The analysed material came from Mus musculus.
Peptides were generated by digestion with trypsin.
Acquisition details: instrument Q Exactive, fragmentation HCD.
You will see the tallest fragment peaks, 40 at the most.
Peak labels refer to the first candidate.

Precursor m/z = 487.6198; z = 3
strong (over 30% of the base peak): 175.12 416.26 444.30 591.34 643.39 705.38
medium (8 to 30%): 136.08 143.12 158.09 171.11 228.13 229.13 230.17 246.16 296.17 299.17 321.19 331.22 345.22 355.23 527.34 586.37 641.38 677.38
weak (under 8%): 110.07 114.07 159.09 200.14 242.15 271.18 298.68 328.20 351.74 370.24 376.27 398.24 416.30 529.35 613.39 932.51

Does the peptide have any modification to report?
Yes. On the peptide: a TMT 6/10/11-plex tag on the N-terminus and oxidation on M3.

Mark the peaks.
143.12 [internal LG-CO]; 158.09 [y1-NH3]; 171.11 [internal LG]; 175.12 [y1]; 200.14 [internal NL-CO]; 228.13 [internal NL]; 229.13 [y2-NH3]; 230.17 [cleaved tag]; 242.15 [internal GLA]; 246.16 [y2]; 299.17 [internal GGLA]; 328.20 [y3-NH3]; 331.22 [b1]; 345.22 [y3]; 416.26 [y4]; 416.30 [a2]; 444.30 [b2]; 527.34 [b3-CH4SO]; 529.35 [y5]; 586.37 [y6]; 591.34 [b3]; 641.38 [b4-CH4SO]; 643.39 [y7]; 677.38 [a4]; 705.38 [b4]; 932.51 [b7]

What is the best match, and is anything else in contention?
[+229.1629]-TLM[+15.9949]NLGGLAVAR
Reliability: 0.99